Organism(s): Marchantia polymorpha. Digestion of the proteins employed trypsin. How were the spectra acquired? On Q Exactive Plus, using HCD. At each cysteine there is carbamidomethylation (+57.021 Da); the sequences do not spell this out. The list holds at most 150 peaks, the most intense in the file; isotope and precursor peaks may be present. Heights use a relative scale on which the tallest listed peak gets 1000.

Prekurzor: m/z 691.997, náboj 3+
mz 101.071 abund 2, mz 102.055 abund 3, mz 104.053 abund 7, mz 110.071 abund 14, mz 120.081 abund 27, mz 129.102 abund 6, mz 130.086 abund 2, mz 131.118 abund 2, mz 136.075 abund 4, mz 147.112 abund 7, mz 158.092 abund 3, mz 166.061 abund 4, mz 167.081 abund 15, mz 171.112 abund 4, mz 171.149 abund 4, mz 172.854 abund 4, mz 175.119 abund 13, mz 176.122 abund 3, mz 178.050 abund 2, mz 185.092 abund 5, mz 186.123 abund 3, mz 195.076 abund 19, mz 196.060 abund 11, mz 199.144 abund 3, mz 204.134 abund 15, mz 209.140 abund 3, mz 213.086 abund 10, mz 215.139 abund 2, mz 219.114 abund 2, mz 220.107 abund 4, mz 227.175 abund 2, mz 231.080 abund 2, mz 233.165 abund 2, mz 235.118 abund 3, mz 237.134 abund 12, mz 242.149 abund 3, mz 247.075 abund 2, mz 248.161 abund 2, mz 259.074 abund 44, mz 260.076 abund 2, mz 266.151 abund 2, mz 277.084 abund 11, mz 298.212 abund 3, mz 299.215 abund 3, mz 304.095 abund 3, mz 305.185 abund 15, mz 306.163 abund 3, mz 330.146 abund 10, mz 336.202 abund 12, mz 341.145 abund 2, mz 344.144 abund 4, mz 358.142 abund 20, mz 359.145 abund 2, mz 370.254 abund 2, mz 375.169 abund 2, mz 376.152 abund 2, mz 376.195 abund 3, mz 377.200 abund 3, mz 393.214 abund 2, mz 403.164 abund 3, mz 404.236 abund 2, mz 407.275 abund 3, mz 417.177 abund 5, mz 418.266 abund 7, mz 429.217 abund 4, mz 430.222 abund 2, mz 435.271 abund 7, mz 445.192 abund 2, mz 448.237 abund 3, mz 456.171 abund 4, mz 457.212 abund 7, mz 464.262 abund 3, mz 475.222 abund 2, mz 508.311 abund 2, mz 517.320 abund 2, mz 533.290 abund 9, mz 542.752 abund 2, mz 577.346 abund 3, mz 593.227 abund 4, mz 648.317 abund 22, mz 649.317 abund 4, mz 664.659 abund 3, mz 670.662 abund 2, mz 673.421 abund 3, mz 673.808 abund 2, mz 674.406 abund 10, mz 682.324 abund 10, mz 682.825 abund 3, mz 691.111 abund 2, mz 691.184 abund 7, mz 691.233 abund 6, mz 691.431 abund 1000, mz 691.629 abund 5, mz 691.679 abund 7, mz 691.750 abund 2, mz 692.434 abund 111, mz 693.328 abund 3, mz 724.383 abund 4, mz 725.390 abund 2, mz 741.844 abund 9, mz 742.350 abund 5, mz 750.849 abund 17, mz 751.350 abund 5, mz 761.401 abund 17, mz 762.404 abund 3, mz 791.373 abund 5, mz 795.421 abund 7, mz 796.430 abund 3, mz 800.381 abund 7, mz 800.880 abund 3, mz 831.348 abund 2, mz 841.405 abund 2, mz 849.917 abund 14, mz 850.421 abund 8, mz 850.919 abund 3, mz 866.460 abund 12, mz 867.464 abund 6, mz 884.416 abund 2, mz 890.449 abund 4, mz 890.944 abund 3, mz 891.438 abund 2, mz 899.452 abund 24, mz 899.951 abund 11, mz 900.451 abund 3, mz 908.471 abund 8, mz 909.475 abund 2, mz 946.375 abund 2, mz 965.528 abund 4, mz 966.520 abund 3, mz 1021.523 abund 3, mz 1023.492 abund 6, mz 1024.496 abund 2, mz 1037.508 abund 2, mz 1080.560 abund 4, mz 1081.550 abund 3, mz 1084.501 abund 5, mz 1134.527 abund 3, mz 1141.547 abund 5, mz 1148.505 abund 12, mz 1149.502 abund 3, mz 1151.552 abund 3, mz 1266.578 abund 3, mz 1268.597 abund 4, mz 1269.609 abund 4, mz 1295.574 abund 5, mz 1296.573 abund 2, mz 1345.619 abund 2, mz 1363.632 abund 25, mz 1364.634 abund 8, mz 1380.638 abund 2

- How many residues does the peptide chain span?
  It contains 18 residues.

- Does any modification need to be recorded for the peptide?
  Yes, the peptide bears oxidation on M2.

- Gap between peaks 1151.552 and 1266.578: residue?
  The spacing comes out at 115.026. That corresponds to aspartate (D), residue mass 115.027.

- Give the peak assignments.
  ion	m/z
y1 +K	147.11
y2 +G	204.13
y3 +T	305.19
y4 +I	418.27
y5 +D	533.29
y6 +D	648.32
y7 +L	761.40
y8 +F	908.47
y9 +D	1023.49
y10 +Q	1151.55
y11 +D	1266.58
y12 +P	1363.63
y12²⁺	682.32
y13²⁺ +H	750.85
y14²⁺ +V	800.38
y15²⁺ +V	849.92
y16²⁺ +V	899.45
b2 +EM[Oxidation]	277.08
b3 +V	376.15
b4 +V	475.22
y1-H2O	129.10
y1-NH3	130.09
y2-H2O	186.12
y10-NH3	1134.53
y12-H2O	1345.62
y12-NH3²⁺	673.81
y13-H2O²⁺	741.84
y14-H2O²⁺	791.37
y15-NH3²⁺	841.41
b2-CH4SO	213.09
b2-H2O	259.07
b3-H2O	358.14
b4-H2O	457.21
b10-H2O	1148.51
b11-H2O	1295.57
a1	102.06
p-CH4SO³⁺	670.66
VV-CO internal	171.15
VV internal	199.14
VH-CO internal	209.14
IT internal	215.14
HP internal	235.12
VH internal	237.13
VVV internal	298.21
VVH internal	336.20
PDQ internal	341.15
LDD internal	344.14
VVVH internal	435.27
DDIT internal	445.19
PDQD internal	456.17
imm(Q)	101.07
imm(M)	104.05
imm(H)	110.07
imm(F)	120.08
b2-H2O isotope	260.08
b3-H2O isotope	359.15
y6 isotope	649.32
y12²⁺ isotope	682.83
y13-H2O²⁺ isotope	742.35
y13²⁺ isotope	751.35
y7 isotope	762.40
y14²⁺ isotope	800.88
y15²⁺ isotope	850.42
y15²⁺ 2nd isotope	850.92
y16²⁺ isotope	899.95
y16²⁺ 2nd isotope	900.45
y8 isotope	909.48
y9 isotope	1024.50
b10-H2O isotope	1149.50
b11-H2O isotope	1296.57
y12 isotope	1364.63

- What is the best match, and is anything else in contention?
  #1 EM[Oxidation]VVVHPDQDFLDDITGK (firm)
Probable co-eluting peptide: IGMDVAASEFLTK [z=2] - b2 171.11, y2 248.16, b4 417.18, y4 508.31, y6 724.38, y7 795.42, y8 866.46, y9 965.53, y10 1080.56